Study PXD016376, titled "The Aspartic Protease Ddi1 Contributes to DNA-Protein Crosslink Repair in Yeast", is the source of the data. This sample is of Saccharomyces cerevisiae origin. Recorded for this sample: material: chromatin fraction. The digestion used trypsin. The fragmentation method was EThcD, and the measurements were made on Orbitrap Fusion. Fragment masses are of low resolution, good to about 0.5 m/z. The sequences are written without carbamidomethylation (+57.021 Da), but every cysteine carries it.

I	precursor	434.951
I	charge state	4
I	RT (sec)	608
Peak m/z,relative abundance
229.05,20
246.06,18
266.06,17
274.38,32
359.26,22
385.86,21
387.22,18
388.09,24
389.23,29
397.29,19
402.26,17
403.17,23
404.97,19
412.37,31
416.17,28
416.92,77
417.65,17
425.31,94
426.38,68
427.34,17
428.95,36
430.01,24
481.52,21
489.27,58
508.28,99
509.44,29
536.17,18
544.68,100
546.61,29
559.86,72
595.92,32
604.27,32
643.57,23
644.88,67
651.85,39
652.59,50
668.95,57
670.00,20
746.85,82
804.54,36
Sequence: DVPHSSHISDDERDK
Match probability: 0.99
Lower-ranked matches: none close
Mods: none
Molecular formula: C70H109N23O29
Theoretical neutral mass: 1735.7762 Da
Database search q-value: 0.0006
From protein: Protein MLP1 (MLP1, Q02455)
Species: Saccharomyces cerevisiae
Measured neutral mass: 1735.775 Da
Peak annotations: {"246.06": "z2", "389.23": "c7(2+) or y6(2+)", "402.26": "z3", "481.52": "z8(2+)", "489.27": "c9(2+) or y8(2+)", "536.17": "b5", "604.27": "c11(2+)", "644.88": "y11(2+)", "668.95": "c12(2+)", "746.85": "c13(2+)", "804.54": "c14(2+)"}